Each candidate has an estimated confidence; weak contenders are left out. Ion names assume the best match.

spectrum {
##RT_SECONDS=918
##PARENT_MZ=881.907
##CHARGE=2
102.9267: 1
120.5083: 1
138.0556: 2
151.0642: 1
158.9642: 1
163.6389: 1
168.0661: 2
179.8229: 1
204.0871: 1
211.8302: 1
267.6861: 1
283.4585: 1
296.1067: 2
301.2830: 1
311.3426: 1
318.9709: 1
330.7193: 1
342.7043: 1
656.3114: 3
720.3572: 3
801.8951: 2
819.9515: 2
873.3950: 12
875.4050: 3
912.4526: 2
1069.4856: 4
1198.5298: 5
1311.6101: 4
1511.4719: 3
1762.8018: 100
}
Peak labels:
875.4050 → y8
1069.4856 → y9
1198.5298 → y10
1311.6101 → y11
656.3114 → y11 2+
720.3572 → y12 2+
801.8951 → y13 2+
296.1067 → a2
873.3950 → precursor-NH3 2+
1762.8018 → precursor
Interpretation: C[Carbamidomethyl]YKLEH[Carbamidomethyl]PVTGC[Carbamidomethyl]GER, probability 0.40

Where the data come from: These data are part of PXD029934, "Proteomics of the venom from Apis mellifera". The sample was prepared from Apis mellifera. Proteo-transcriptomic and comparative genomic study of the origin of bee venom genes across hymenopteran genomes. This dataset holds a single shotgun proteomics run of crude honeybee venom used to validate transcriptome-predicted venom proteins. The sample: material: crude venom. Proteolytic enzyme: trypsin. MS/MS acquired on Q Exactive HF-X.